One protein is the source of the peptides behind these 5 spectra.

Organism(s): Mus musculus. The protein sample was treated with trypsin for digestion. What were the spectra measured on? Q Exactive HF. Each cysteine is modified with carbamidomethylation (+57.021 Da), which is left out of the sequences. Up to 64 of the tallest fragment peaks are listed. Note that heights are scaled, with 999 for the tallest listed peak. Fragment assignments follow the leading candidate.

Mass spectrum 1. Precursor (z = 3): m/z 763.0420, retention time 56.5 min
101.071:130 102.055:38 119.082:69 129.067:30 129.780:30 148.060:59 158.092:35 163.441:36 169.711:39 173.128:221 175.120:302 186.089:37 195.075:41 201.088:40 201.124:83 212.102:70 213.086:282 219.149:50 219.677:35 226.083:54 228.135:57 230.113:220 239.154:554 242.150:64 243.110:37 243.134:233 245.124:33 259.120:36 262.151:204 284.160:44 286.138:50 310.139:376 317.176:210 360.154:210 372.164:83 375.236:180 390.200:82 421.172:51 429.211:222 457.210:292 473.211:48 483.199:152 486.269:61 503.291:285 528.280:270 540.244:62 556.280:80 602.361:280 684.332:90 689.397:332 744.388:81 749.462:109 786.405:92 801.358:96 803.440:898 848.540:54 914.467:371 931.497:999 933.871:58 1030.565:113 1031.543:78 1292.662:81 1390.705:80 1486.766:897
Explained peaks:
175.120: y1 +R
262.151: y2 +S
375.236: y3 +L
503.291: y4 +Q
602.361: y5 +V
689.397: y6 +S
803.440: y7 +N
931.497: y8 +Q
1030.565: y9 +V
1292.662: y11 +DF
1486.766: y13 +PP
230.113: b2 +TQ
801.358: b8
158.092: y1-NH3
245.124: y2-NH3
486.269: y4-NH3
786.405: y7-NH3
914.467: y8-NH3
212.102: b2-H2O
213.086: b2-NH3
129.067: int AG
173.128: int LS-CO
186.089: int AGG
201.088: int AE
201.124: int LS
228.135: int VQ
242.150: int QL
243.110: int QN
310.139: int PPD
360.154: int PDF
429.211: int VQNS
457.210: int PPDF
556.280: int PPDFV
684.332: int PPDFVQ
101.071: imm Q
102.055: imm E
Best hit: TQAGGWAEPPDFVQNSVQLSR
Confidence: near certain, 99%

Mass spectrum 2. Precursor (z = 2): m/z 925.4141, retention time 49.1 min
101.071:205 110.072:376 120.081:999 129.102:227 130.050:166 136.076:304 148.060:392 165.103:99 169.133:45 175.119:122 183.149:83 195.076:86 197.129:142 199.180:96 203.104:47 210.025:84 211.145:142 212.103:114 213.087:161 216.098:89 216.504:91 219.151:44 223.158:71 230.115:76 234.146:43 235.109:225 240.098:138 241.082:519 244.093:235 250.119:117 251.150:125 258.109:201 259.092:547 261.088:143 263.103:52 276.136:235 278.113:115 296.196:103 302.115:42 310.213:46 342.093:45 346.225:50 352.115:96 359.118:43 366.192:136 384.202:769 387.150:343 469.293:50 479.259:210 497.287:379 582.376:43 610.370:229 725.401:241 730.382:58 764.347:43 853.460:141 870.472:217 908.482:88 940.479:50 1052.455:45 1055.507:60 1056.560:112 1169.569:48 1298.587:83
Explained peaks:
148.060: y1 +E
384.202: b3 +FVH
497.287: b4 +L
610.370: b5 +L
725.401: b6 +D
853.460: b7 +Q
940.479: b8 +S
1055.507: b9 +D
1298.587: b11 +QD
130.050: y1-H2O
259.092: y2-H2O
387.150: y3-H2O
366.192: b3-H2O
219.151: a2
469.293: a4
582.376: a5
216.098: int QS
230.115: int QE-CO
235.109: int DF-CO
240.098: int QE-H2O
244.093: int DQ
251.150: int HL
258.109: int QE
263.103: int DF
276.136: int FQ
359.118: int DQD
479.259: int HLLD
101.071: imm Q
110.072: imm H
120.081: imm F
Best hit: FVHLLDQSDQDFQEE
Confidence: near certain, 99%

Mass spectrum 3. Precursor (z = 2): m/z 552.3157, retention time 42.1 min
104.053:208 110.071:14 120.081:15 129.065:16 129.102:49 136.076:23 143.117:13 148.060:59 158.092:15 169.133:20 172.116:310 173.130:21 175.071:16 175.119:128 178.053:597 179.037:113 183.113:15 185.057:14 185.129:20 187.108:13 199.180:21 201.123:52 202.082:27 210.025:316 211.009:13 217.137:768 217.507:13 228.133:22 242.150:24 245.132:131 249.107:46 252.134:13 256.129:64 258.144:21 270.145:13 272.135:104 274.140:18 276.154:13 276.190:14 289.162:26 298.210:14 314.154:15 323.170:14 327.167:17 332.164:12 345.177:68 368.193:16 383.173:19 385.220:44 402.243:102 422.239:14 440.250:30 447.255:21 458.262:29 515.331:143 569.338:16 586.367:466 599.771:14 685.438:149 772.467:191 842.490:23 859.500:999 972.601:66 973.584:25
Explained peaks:
175.119: y1 +R
289.162: y2 +N
402.243: y3 +I
515.331: y4 +L
586.367: y5 +A
685.438: y6 +V
772.467: y7 +S
859.500: y8 +S
245.132: b2 +ML
332.164: b3 +S
158.092: y1-NH3
272.135: y2-NH3
385.220: y3-NH3
569.338: y5-NH3
314.154: b3-H2O
217.137: a2
173.130: int LS-CO
175.071: int SS
183.113: int LS-H2O
185.129: int AL
187.108: int SV
201.123: int LS
228.133: int IN
256.129: int SSV-H2O
258.144: int SVA
274.140: int SSV
298.210: int ALI
345.177: int SSVA
104.053: imm M
Best hit: MLSSVALINR
Confidence: near certain, 99%

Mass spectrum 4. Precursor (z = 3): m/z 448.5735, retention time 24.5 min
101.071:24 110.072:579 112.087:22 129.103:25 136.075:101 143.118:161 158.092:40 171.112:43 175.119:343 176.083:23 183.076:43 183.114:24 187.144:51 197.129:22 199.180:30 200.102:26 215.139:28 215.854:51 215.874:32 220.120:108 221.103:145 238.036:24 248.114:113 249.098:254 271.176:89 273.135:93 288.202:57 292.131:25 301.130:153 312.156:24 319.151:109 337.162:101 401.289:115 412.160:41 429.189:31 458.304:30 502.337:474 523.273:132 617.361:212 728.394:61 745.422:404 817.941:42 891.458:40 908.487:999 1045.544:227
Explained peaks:
175.119: y1 +R
288.202: y2 +I
401.289: y3 +L
502.337: y4 +T
617.361: y5 +D
745.422: y6 +Q
908.487: y7 +Y
1045.544: y8 +H
523.273: y8 2+
171.112: b2 +VA
158.092: y1-NH3
728.394: y6-NH3
891.458: y7-NH3
143.118: a2
271.176: a3
187.144: int TL-CO
197.129: int TL-H2O
200.102: int AQ
215.139: int TL
273.135: int HY-CO
292.131: int YQ
301.130: int HY
337.162: int AQH
429.189: int QHY
101.071: imm Q
110.072: imm H
112.087: imm R-NH3
136.075: imm Y
Best hit: VAQHYQDTLIR
Confidence: near certain, 99%

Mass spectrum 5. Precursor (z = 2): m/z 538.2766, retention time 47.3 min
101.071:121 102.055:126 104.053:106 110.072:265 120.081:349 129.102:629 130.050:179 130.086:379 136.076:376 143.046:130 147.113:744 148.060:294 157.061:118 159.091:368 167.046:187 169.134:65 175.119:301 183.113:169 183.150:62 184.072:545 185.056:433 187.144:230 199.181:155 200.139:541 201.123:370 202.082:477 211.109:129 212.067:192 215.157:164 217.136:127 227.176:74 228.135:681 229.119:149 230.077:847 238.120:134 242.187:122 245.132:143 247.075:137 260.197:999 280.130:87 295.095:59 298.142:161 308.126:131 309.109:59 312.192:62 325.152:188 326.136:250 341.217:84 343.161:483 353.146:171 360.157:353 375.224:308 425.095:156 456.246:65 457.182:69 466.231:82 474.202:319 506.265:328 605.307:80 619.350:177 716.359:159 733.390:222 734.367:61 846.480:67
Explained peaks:
147.113: y1 +K
260.197: y2 +I
375.224: y3 +D
506.265: y4 +M
619.350: y5 +L
733.390: y6 +N
846.480: y7 +L
230.077: b2 +ND
343.161: b3 +L
129.102: y1-H2O
130.086: y1-NH3
242.187: y2-H2O
716.359: y6-NH3
212.067: b2-H2O
325.152: b3-H2O
326.136: b3-NH3
202.082: a2
341.217: int LNL
360.157: int LMD
456.246: int DLNL
474.202: int NLMD
104.053: imm M
Best hit: NDLNLMDIK
Confidence: near certain, 99%

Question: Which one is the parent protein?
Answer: Ras GTPase-activating-like protein IQGAP1 (Iqgap1, Q9JKF1).